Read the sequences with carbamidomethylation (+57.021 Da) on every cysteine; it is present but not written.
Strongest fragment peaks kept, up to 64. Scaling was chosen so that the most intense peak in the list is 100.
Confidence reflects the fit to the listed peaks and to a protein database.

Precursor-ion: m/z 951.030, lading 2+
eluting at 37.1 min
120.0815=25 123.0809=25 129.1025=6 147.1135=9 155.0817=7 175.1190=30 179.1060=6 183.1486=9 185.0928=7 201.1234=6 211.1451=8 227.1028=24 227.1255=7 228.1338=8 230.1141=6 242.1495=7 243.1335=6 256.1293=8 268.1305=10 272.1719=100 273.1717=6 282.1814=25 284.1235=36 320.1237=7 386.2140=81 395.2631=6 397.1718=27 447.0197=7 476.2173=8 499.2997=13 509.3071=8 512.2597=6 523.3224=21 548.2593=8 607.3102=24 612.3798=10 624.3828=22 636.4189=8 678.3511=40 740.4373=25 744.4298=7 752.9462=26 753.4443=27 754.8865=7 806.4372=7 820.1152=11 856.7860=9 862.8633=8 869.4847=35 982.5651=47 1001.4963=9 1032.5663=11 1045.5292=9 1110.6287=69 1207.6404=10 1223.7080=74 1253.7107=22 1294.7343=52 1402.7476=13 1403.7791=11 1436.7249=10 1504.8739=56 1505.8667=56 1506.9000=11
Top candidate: (carb)-AGPQPLALQLEQLLNPR
Confidence: confident, 99%
Mods: carbamylation on the N-terminus
Formula: C84H141N25O25
Monoisotopic mass: 1900.0530 Da
Backbone bonds with an ion: 12 of 16
Species: Homo sapiens
Residues whose order the peaks leave open: A1-Q4, P5-L6
Annotation:
y1 175.1190
y2 272.1719
y3 386.2140
y4 499.2997
y5 612.3798
y6 740.4373
y7 869.4847
y8 982.5651
y9 1110.6287
y10 1223.7080
y11 1294.7343
y13 1504.8739
y13++ 752.9462
b6 607.3102
b7 678.3511
b10 1032.5663
b13 1402.7476
y13-NH3++ 744.4298
b5-H2O 476.2173
internal GP 155.0817
internal PL-CO 183.1486
internal PL 211.1451
internal LN 228.1338
internal LQ 242.1495
internal LE 243.1335
internal PLA 282.1814
internal PLAL 395.2631
internal PLALQ 523.3224
y13++ iso1 753.4443
y13 iso1 1505.8667

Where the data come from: The biological material was derived from Homo sapiens. The sample: run type: fraction series; strain: HEK293; material: cells; fraction: 05. Digestion: trypsin. Peptide fragmentation: HCD.